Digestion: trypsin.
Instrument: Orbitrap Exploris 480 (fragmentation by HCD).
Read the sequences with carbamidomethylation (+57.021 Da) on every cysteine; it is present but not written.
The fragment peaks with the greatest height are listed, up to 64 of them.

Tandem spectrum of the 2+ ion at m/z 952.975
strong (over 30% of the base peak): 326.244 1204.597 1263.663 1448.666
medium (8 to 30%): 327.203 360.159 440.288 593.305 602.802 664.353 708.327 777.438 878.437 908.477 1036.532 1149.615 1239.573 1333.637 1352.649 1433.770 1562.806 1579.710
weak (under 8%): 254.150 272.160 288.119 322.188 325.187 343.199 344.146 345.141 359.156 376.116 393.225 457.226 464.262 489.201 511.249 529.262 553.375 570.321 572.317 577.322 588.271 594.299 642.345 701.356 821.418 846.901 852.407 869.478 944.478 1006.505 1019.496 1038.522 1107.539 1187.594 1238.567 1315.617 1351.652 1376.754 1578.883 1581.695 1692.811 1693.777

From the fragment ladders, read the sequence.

The precursor sits at m/z 952.975 with charge 2+, so the neutral mass is 1903.935 Da.

From a start of water plus a proton (19.018), the y ions read from the C-terminal end:
y2 322.188: +303.170 = tentatively F + R, order unknown
y3 393.225: +71.037 = A
y4 464.262: +71.037 = A
y5 593.305: +129.043 = E
y6 708.327: +115.022 = D
y7 821.418: +113.091 = L/I
y8 878.437: +57.019 = G
y9 1006.505: +128.068 = Q
y10 1107.539: +101.034 = T
y11 1204.597: +97.058 = P
y12 1333.637: +129.040 = E
y13 1448.666: +115.029 = D
y14 1579.710: +131.044 = M
y15 1692.811: +113.101 = L/I
Remaining mass between the last y ion and MH+: 212.13 = a gap that this step does not resolve

With a proton (1.007) as the starting point, the b ladder from the N-terminus reads:
b? 326.244: +325.237 = a gap that this step does not resolve
b? 572.317: +246.073 = tentatively D + M, order unknown
b? 701.356: +129.039 = E

The steps fix [212.13 Da]LMDEPTQGLDEAA[303.170 Da], where a mass stands for residues that they leave open. L stands for leucine or isoleucine, which have the same mass.

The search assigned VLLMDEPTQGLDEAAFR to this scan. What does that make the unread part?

VL weighs 212.152, for the gap of 212.13.
FR weighs 303.170, for the gap of 303.170.
Peptide mass: 1903.935 Da (calculated).

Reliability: near certain
Identified fragments: y2 at 322.188, b3 at 326.244, internal LMD at 360.159, internal MDE at 376.116, y3 at 393.225, y4 at 464.262, internal LMDE at 489.201, b5 at 572.317, y5 at 593.305, y11(2+) at 602.802, b6 at 701.356, y6 at 708.327, y7 at 821.418, y15(2+) at 846.901, y8 at 878.437, y9 at 1006.505, y10 at 1107.539, y11 at 1204.597, y12-18 at 1315.617, y12 at 1333.637, y13 at 1448.666, y14 at 1579.710, y15 at 1692.811